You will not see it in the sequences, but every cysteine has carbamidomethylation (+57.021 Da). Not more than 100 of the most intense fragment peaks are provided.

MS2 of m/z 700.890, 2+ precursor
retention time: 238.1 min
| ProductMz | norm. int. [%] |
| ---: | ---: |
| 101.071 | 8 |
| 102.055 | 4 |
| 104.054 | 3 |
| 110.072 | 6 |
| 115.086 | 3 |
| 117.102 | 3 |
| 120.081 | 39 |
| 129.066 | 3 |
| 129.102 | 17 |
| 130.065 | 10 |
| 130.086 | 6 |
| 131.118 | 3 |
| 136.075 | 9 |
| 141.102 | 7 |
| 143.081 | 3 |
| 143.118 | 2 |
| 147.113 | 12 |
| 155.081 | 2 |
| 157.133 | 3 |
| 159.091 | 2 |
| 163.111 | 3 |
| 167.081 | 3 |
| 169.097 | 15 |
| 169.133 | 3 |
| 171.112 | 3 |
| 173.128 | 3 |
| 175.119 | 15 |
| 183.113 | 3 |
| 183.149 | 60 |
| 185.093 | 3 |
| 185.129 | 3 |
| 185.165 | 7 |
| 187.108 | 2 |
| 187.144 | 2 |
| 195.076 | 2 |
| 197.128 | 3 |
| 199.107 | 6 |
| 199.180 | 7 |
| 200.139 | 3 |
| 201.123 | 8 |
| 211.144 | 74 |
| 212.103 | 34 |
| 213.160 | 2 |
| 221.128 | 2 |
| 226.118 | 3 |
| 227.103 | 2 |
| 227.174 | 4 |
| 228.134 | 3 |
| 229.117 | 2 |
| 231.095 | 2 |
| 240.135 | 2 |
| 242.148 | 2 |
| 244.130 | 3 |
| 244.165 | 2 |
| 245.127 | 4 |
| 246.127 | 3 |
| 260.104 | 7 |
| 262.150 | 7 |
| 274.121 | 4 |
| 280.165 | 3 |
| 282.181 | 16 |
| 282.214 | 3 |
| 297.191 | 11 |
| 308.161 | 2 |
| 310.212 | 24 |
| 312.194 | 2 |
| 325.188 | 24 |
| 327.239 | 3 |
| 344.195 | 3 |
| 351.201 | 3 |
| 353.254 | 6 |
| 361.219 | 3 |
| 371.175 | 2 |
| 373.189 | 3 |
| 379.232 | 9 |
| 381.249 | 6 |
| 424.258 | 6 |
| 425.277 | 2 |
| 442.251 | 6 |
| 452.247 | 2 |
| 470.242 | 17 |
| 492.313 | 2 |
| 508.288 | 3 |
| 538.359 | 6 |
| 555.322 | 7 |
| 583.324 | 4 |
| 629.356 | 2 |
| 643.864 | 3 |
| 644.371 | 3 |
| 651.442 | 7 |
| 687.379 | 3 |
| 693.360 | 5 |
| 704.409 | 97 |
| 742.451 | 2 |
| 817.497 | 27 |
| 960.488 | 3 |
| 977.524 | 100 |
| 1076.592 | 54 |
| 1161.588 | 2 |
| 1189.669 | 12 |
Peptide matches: {"[Carbamyl]-APLVCLPVFVSR": "99%"}
Modifications: carbamylation on the N-terminus; Calculated mass: 1399.7646 Da; Share of listed intensity explained: 71%; Protein match: Ester hydrolase C11orf54 (C11orf54, Q9H0W9); Stretches of unproven order: P7-V8
Peak annotations:
mz,ion
120.081,Imm-F
169.097,int. VS-H2O
169.133,int. PV-CO
175.119,y1
183.149,int. PL-CO
185.165,int. LV-CO
187.108,int. VS
197.128,int. PV
211.144,int. PL
212.103,b2
213.160,int. LV
245.127,y2-NH3
246.127,int. CL-CO
260.104,int. VC
262.150,y2
274.121,int. CL
297.191,a3
310.212,int. PLV
325.188,b3
344.195,y3-NH3
361.219,y3
371.175,int. CLP
373.189,int. LVC
424.258,b4
470.242,int. PLVC
508.288,y4
583.324,int. PLVCL
643.864,y11 2+
644.371,y11 2+ iso1
687.379,y6-NH3
704.409,y6
817.497,y7
960.488,y8-NH3
977.524,y8
1076.592,y9
1189.669,y10
Probable co-eluting peptide: TPIIIIPAATTSLITM[Oxidation]LNAK/3 at m/z 700.08, with y1 147.113, b2 199.107, b3 312.194, b4 425.277, b5 538.359, b6 651.442, y6 693.360

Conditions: The sample material stems from Homo sapiens. Sample conditions: material: cell line; strain: COV318. The peptides come from proteins digested with trypsin. Frag. method: HCD.